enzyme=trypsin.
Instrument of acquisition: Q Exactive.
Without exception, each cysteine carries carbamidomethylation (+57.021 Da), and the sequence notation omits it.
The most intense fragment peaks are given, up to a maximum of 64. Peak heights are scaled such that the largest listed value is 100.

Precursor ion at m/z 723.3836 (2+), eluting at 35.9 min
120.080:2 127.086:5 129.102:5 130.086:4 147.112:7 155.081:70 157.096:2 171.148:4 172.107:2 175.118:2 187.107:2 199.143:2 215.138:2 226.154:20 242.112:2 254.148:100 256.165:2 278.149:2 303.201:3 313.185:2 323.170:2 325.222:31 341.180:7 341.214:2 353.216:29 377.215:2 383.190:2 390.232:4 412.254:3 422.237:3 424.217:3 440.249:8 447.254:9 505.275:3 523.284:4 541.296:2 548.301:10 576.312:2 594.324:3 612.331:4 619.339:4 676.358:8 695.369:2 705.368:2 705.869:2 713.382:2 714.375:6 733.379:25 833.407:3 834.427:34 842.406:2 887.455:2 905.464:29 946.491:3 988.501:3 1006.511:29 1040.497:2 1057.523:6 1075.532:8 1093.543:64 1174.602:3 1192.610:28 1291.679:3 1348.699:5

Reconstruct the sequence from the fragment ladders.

At charge 2+, a precursor m/z of 723.3836 gives a neutral mass of 1444.753 Da.

From a start of water plus a proton (19.018), the y ions read from the C-terminal end:
y1 147.112: +128.094 = K
y 303.201: +156.089 = a gap consistent with R, or G + V
y 390.232: +87.031 = S
y 447.254: +57.022 = G
y 548.301: +101.047 = T
y 619.339: +71.038 = A
y 676.358: +57.019 = G
y 733.379: +57.021 = G
y 834.427: +101.048 = T
y 905.464: +71.037 = A
y 1006.511: +101.047 = T
y 1093.543: +87.032 = S
y 1192.610: +99.067 = V
y 1291.679: +99.069 = V
y 1348.699: +57.020 = G
Whole peptide (MH+) minus the last y ion: 97.06 = P

Starting from a proton (1.007), the b series reads from the N-terminus:
b2 155.081: +154.074 = a gap consistent with G + P
b3 254.148: +99.067 = V
b4 353.216: +99.068 = V
b5 440.249: +87.033 = S
b6 541.296: +101.047 = T
b7 612.331: +71.035 = A
b8 713.382: +101.051 = T

Partial sequence: PGVVSTATGGATGS<156.089>K.

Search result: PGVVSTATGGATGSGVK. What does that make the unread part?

- GV: calculated 156.090, observed 156.089
The peptide's calculated mass is 1444.752 Da.

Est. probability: 99%
Explained peaks: {"a2+": 127.086, "y1-H2O+": 129.102, "y1-NH3+": 130.086, "y1+": 147.112, "b2+": 155.081, "internal GV": 157.096, "internal VV-CO": 171.148, "internal VS": 187.107, "internal VV": 199.143, "a3+": 226.154, "b3+": 254.148, "internal GVV": 256.165, "y3+": 303.201, "a4+": 325.222, "b4+": 353.216, "y4+": 390.232, "a5+": 412.254, "b5-H2O+": 422.237, "b5+": 440.249, "y5+": 447.254, "b6-H2O+": 523.284, "b6+": 541.296, "y6+": 548.301, "b7-H2O+": 594.324, "b7+": 612.331, "y7+": 619.339, "y8+": 676.358, "b8-H2O+": 695.369, "b8+": 713.382, "precursor-H2O++": 714.375, "y9+": 733.379, "y10+": 834.427, "y11-H2O+": 887.455, "y11+": 905.464, "y12-H2O+": 988.501, "y12+": 1006.511, "y13-H2O+": 1075.532, "y13+": 1093.543, "y14-H2O+": 1174.602, "y14+": 1192.610, "y15+": 1291.679, "y16+": 1348.699}